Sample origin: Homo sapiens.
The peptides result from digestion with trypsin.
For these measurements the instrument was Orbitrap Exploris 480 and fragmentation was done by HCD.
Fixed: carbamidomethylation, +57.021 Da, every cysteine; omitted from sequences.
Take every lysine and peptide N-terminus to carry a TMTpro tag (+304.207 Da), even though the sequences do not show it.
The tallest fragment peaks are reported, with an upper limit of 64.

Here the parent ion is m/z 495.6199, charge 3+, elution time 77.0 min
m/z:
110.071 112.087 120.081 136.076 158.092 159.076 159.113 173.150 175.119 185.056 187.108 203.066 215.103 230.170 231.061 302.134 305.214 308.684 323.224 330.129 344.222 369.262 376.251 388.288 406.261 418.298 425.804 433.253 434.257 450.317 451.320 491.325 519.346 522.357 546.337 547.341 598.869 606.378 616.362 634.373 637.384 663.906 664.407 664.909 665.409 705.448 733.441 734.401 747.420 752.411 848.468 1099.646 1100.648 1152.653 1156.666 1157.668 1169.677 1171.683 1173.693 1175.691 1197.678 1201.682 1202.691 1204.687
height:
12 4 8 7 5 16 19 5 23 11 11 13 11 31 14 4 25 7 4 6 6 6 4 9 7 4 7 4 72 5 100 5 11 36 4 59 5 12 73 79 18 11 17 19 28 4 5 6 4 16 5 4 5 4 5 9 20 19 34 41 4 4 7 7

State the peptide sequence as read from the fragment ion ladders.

The 3+ precursor ion, m/z 495.6199, has neutral mass 1483.838 Da.

With water plus a proton (19.018) as the starting point, the y ladder from the C-terminus reads:
y1 451.320: +432.302 = K(+304.21)
y2 522.357: +71.037 = A
y3 637.384: +115.027 = D
y4 752.411: +115.027 = D
From: last y ion; to: whole peptide (MH+); difference: 732.43 = a gap, not read here

b series (read from the N-terminus; start 1.007, a proton):
b1 434.257: +433.250 = E with the terminal +304.21
b2 547.341: +113.084 = L/I
b3 634.373: +87.032 = S
b4 733.441: +99.068 = V
b5 848.468: +115.027 = D
The whole peptide (MH+ - H2O) lies 618.37 above the last b ion, matching a gap that could be K(+304.21) + W

The peptide ELSVDDAK is the match, with a theoretical mass of 1483.838 Da. Telling L from I takes more than these masses.

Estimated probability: 0.99
Peak annotations: {"y1": 451.32, "y2": 522.36, "y3": 637.38, "y4": 752.41, "b1": 434.26, "b2": 547.34, "b3": 634.37, "b4": 733.44, "b5": 848.47, "y4-H2O": 734.40, "b3-H2O": 616.36, "a1": 406.26, "a2": 519.35, "a3": 606.38, "a4": 705.45, "internal-SV-CO": 159.11, "internal-SV": 187.11, "internal-DD-CO": 203.07, "internal-VD": 215.10, "internal-DD": 231.06, "internal-SVD": 302.13, "internal-VDD": 330.13, "whole tag": 305.21}